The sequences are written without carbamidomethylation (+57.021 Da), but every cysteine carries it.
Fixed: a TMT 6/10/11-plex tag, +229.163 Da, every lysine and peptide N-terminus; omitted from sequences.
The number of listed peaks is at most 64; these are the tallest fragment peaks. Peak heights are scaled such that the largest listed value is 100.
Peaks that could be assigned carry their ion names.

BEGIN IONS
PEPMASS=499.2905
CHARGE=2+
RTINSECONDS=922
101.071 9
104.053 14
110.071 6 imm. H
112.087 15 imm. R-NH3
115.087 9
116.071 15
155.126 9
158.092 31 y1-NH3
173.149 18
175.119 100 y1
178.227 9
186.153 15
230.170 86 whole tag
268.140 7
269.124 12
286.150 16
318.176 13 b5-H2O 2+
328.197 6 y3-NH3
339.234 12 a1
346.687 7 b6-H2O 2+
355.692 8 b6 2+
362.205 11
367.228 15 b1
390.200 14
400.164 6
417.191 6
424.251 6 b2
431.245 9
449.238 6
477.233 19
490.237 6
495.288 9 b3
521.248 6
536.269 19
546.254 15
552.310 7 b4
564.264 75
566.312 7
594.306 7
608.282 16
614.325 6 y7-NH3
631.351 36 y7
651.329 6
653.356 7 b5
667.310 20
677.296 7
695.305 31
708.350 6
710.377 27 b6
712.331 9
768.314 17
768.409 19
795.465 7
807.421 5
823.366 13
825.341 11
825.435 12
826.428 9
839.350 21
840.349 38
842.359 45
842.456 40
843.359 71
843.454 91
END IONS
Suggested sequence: HGAGTGLR [99%]
Modifications: only the fixed ones; Elemental formula: C39[13C]4H73N14[15N]O12; Theoretical neutral mass: 996.5668 Da; Mass error: -0.3 ppm; Cleavages seen: 7 of 7; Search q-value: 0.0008; Neutral mass: 996.566 Da

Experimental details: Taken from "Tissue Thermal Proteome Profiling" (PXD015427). Sample species: Rattus norvegicus. Proteins were proteolysed with trypsin. Spectra were acquired by HCD fragmentation; the instrument was Q Exactive.